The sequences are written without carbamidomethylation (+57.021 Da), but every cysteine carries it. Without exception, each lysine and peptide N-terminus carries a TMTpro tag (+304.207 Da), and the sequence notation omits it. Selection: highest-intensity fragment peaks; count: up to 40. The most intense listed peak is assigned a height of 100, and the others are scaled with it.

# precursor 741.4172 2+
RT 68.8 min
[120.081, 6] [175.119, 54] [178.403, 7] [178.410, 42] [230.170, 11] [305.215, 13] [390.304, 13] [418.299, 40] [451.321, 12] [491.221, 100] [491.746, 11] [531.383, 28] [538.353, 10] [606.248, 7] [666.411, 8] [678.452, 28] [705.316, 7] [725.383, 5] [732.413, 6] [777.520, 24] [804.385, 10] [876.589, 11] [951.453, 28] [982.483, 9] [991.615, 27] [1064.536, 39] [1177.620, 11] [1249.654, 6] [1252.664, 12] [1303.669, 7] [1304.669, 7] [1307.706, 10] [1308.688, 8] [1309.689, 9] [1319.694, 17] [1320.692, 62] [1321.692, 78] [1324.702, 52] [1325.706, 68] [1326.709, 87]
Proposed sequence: LIFVVDSNDR
Certainty: 0.99
Cleavages seen: 7 of 9 | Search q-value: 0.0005 | Precursor neutral mass: 1480.820 Da | Order not fixed by the main ion series: S7-D9
Peak labels:
175.119	y1
491.221	y4
606.248	y5
705.316	y6
804.385	y7
951.453	y8
1064.536	y9
418.299	b1
531.383	b2
678.452	b3
777.520	b4
876.589	b5
991.615	b6
1307.706	b9
390.304	a1
732.413	p-H2O 2+
120.081	imm. F
305.215	tag ion

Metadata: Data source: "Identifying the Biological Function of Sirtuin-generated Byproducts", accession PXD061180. Species sampled: Homo sapiens. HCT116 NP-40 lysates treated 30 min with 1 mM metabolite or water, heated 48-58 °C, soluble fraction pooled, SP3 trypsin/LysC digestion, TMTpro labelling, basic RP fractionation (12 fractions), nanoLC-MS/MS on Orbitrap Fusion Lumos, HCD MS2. Recorded for this sample: strain: HCT116; material: cell lysate; extract: soluble fraction after 48-58 °C heat gradient; multiplexed treatments: water control, O-acetyl-ADP-ribose, ADP-ribose, nicotinamide, NAD, AMP (1 mM each). Enzymatic digestion was performed using trypsin. Instrument: Orbitrap Fusion Lumos, HCD.